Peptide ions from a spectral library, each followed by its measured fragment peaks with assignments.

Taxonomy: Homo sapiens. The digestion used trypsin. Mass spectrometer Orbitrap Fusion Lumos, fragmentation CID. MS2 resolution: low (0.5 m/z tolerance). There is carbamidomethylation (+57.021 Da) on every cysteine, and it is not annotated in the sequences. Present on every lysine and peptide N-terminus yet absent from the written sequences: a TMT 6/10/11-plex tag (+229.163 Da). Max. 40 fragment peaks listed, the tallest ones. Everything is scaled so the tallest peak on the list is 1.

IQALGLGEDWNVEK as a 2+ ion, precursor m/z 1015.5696
376.31/0.32 (y_1)
471.35/0.40 (b_2)
472.20/0.22
505.39/0.29 (y_2)
581.36/0.39
655.37/0.40 (b_4)
656.52/0.30
712.50/0.36 (b_5)
713.50/0.27
825.60/0.40 (b_6)
826.59/0.32
882.65/0.31 (b_7)
904.58/1.00 (y_5)
905.54/0.84
984.12/0.62
989.36/0.28
993.64/0.23 (b_8-H2O)
994.50/0.47
996.71/0.28
1007.45/0.27 (precursor-NH3²⁺)
1064.02/0.24
1126.62/0.47 (b_9)
1127.59/0.50
1167.44/0.25
1205.59/0.56 (y_8)
1206.55/0.48 (y_8 13C)
1224.57/0.25
1319.81/0.27
1375.64/0.30 (y_10)
1376.77/0.42
1427.93/0.23
1450.72/0.43
1489.82/0.29
1526.92/0.24
1560.81/0.38
1655.77/0.45
1671.82/0.28
1688.80/0.26
1873.86/0.27
1876.91/0.32
Match confidence: very strong, 99%

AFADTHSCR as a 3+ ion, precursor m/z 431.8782
239.12/0.04
248.14/0.05
280.13/0.08 (y_4²⁺)
321.71/0.17 (y_5-H2O²⁺)
330.68/1.00 (y_5²⁺)
353.67/0.17
362.92/0.04
371.15/0.04
376.25/0.06
378.61/0.06
388.31/0.05 (y_6²⁺)
398.62/0.14
399.93/0.27
401.85/0.04
404.41/0.05
405.13/0.05
408.84/0.07
410.54/0.17
413.23/0.06
414.02/0.17
416.73/0.06
419.90/0.05
422.38/0.38 (y_3)
423.18/0.16
424.60/0.05
426.14/0.49 (precursor-H2O³⁺)
448.17/0.04 (b_2)
472.25/0.07
484.47/0.04
486.22/0.05
517.36/0.06
519.39/0.04 (b_3)
544.73/0.04
559.21/0.06 (y_4)
560.33/0.04
568.37/0.04
569.36/0.07
634.27/0.66 (b_4)
635.35/0.11 (b_4 13C)
735.43/0.06 (b_5)
Match confidence: very strong, 99%

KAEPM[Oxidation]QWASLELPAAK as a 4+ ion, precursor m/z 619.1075
306.08/0.08
308.28/0.44 (y_4²⁺)
309.20/0.04
364.91/0.07 (y_5²⁺)
376.22/0.24 (y_1)
447.29/0.17 (y_2)
448.33/0.04 (y_2 13C)
496.08/0.05
506.28/0.05
518.41/0.11 (y_3)
533.75/0.31
539.76/0.14
548.12/0.04
574.58/0.07
576.74/0.07
582.80/0.66
591.43/0.04
597.43/0.06 (y_4-H2O)
601.13/0.31
615.42/0.22 (y_4)
639.70/0.07
641.31/0.05
652.97/0.14
673.54/0.05 (b_7²⁺)
676.59/0.11
700.20/0.29
709.01/0.17 (b_8²⁺)
713.43/0.04
723.51/0.62
743.33/0.04
752.45/0.08 (b_9²⁺)
762.43/0.09
809.00/0.06 (b_10²⁺)
849.66/0.06
873.45/0.45 (b_11²⁺)
874.08/0.50
875.29/0.04
893.33/0.10
930.23/1.00 (b_12²⁺)
931.05/0.15
Match confidence: very strong, 99%